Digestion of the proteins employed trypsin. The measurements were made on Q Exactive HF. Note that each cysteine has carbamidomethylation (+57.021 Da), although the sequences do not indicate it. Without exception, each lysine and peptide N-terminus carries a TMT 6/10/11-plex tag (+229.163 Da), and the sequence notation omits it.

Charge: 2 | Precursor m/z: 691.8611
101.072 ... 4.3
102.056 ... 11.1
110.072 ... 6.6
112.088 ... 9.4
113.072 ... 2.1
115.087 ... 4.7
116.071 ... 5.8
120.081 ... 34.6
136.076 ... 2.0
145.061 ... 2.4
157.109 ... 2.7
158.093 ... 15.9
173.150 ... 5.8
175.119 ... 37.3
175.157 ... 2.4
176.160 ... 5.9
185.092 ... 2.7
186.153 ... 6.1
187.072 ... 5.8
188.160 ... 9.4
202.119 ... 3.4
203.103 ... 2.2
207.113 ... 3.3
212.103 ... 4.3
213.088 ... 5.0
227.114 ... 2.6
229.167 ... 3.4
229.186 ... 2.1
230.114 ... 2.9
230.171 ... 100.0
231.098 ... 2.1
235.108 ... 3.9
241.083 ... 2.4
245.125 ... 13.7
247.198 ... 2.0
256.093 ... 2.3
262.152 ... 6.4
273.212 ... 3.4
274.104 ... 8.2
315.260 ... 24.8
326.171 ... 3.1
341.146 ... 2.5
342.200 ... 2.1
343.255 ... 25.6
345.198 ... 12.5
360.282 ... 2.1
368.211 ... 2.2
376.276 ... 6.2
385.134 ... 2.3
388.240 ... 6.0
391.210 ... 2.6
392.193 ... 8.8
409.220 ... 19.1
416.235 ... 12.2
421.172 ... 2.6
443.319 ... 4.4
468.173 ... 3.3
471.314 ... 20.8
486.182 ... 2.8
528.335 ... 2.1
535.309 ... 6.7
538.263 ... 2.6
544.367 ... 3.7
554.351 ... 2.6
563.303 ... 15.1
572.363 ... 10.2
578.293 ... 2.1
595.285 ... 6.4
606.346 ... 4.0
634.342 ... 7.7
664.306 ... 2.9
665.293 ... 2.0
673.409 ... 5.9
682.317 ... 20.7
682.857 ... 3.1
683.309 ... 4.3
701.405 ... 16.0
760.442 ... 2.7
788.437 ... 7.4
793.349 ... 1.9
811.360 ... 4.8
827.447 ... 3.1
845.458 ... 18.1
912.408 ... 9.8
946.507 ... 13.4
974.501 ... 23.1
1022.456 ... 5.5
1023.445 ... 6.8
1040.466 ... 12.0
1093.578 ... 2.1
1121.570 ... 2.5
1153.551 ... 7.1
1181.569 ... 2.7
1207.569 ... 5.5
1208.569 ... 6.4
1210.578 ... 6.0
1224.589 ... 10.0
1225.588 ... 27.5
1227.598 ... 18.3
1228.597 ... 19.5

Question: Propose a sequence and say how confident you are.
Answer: LQTESGEFSR - high, 99%

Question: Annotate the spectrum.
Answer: 175.119 = y1 | 262.152 = y2 | 409.220 = y3 | 538.263 = y4 | 595.285 = y5 | 682.317 = y6 | 811.360 = y7 | 912.408 = y8 | 1040.466 = y9 | 343.255 = b1 | 471.314 = b2 | 572.363 = b3 | 701.405 = b4 | 788.437 = b5 | 845.458 = b6 | 974.501 = b7 | 1121.570 = b8 | 157.109 = y1-H2O | 158.093 = y1-NH3 | 245.125 = y2-NH3 | 391.210 = y3-H2O | 392.193 = y3-NH3 | 664.306 = y6-H2O | 665.293 = y6-NH3 | 793.349 = y7-H2O | 1022.456 = y9-H2O | 1023.445 = y9-NH3 | 554.351 = b3-H2O | 827.447 = b6-H2O | 315.260 = a1 | 443.319 = a2 | 544.367 = a3 | 673.409 = a4 | 760.442 = a5 | 946.507 = a7 | 1093.578 = a8 | 682.857 = p-H2O(2+) | 145.061 = internal SG | 187.072 = internal GE | 202.119 = internal QT-CO | 203.103 = internal TE-CO | 207.113 = internal FS-CO | 212.103 = internal QT-H2O | 213.088 = internal TE-H2O | 230.114 = internal QT | 231.098 = internal TE | 235.108 = internal FS | 256.093 = internal ESG-H2O | 274.104 = internal ESG | 421.172 = internal SGEF | 101.072 = imm(Q) | 102.056 = imm(E) | 112.088 = imm(R-NH3) | 120.081 = imm(F) | 230.171 = whole tag